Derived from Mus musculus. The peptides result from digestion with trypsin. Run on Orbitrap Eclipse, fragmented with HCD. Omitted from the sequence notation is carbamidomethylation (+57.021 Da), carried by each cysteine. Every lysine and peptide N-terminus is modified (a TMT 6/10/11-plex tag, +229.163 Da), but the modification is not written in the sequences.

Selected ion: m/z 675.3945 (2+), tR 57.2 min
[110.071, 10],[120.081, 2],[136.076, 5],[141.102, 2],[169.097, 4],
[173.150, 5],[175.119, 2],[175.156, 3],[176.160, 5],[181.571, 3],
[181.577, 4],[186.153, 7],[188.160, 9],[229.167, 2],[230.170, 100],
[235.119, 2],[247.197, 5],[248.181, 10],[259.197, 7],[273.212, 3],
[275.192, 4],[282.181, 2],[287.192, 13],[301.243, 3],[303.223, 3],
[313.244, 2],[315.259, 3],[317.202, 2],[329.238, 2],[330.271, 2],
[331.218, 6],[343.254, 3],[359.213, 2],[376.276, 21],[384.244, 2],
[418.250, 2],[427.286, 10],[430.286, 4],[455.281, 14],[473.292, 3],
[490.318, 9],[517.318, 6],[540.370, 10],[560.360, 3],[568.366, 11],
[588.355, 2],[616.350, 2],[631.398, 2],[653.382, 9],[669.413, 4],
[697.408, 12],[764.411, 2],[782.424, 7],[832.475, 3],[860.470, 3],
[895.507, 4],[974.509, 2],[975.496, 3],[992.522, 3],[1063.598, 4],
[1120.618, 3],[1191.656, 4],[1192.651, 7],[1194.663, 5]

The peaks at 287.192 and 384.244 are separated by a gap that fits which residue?
Measured gap 97.052 versus residue mass 97.053: a match to proline (P).

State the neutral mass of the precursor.
A neutral mass of 1348.774 Da follows from (m/z − 1.00728) × 2.

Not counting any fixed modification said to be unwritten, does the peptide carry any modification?
No, there is none to report.

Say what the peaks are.
376.28: y1 +K
490.32: y2 +N
653.38: y3 +Y
782.42: y4 +E
895.51: y5 +L
1063.60: y7 +PA
287.19: b1 +G
384.24: b2 +P
455.28: b3 +A
568.37: b4 +L
697.41: b5 +E
860.47: b6 +Y
974.51: b7 +N
473.29: y2-17
764.41: y4-18
259.20: a1
427.29: a3
540.37: a4
669.41: a5
832.48: a6
282.18: int. PAL
136.08: imm Y
230.17: cleaved tag

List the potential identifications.
GPALEYNK
ID confidence: 0.99

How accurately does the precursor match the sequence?
The calculated m/z comes out at 675.3951, for an error of -0.9 ppm.